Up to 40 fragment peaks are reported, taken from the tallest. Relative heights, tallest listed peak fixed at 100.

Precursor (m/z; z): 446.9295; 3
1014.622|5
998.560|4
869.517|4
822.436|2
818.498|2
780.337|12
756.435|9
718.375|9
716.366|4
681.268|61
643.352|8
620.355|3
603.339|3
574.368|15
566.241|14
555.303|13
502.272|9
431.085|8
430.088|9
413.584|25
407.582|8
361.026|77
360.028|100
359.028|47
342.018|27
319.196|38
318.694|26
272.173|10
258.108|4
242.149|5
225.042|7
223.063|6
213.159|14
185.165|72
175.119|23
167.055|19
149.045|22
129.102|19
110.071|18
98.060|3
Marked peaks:
175.119,y1
272.173,y2
643.352,y5
756.435,y6
869.517,y7
998.560,y8
620.355,y10^2+
213.159,b2
555.303,y9-17^2+
185.165,a2
Top hit: VLQEILEKNPR
Assignment confidence: 99%
Molecular formula: C59H103N17O18 | Error: -0.0 ppm | Backbone bonds with an ion: 8 of 10 | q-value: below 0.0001 | Taxon: Mus musculus | Observed mass: 1337.767 Da | Order not fixed by the main ion series: E7-N9

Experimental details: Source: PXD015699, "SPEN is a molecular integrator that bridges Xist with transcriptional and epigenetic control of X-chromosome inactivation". The specimen is from Mus musculus. Recorded for this sample: material: nuclear extract; extract: GFP-trap immunoprecipitate. Digested with trypsin. Instrument used: Q Exactive HF-X. Fragmentation used: HCD.